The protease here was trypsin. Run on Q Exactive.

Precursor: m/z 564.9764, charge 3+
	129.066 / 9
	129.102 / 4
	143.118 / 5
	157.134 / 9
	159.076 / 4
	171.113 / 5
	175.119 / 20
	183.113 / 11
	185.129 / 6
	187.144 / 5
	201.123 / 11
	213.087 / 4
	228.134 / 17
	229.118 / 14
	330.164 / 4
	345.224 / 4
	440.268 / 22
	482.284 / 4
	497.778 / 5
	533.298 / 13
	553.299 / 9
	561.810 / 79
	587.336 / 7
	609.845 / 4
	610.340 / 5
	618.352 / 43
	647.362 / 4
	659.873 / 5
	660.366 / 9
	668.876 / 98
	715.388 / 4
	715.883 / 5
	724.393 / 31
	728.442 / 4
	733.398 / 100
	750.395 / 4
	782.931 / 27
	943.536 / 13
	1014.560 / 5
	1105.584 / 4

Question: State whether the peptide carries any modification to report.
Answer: No, there is none to report.

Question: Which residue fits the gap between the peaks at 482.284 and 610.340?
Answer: The difference is 128.056, which corresponds to glutamine (Q), residue mass 128.059.

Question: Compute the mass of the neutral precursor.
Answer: 1691.907 Da, where the mass equals 3 times (m/z − 1.00728).

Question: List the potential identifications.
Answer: GAVETLGADRLQHGIR
ID confidence: firm, 99%

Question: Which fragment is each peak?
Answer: y1 (175.119); y3 (345.224); y4 (482.284); y5 (610.340); y7 2+ (440.268); y8 2+ (497.778); y9 2+ (533.298); y10 2+ (561.810); y11 2+ (618.352); y12 2+ (668.876); y13 2+ (733.398); y14 2+ (782.931); b2 (129.066); b3 (228.134); y10-NH3 (1105.584); y11-NH3 2+ (609.845); y12-H2O 2+ (659.873); y12-NH3 2+ (660.366); y13-H2O 2+ (724.393); b6-H2O (553.299); AV-CO internal (143.118); AV internal (171.113); VE-CO internal (201.123); VE internal (229.118); VET internal (330.164)

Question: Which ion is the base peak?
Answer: The ion at m/z 733.398 is y13 2+, corresponding to the last 13 residues (ETLGADRLQHGIR), charge 2+.

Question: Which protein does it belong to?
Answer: Adenosine deaminase (Adenosine aminohydrolase) (FRAAL6786, Q0RAY1), residues 180 to 195.

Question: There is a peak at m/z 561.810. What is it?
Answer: The ion y10 2+ gives the peak at m/z 561.810; it corresponds to the last 10 residues (GADRLQHGIR), charge 2+.

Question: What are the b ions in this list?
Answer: b2 and b3.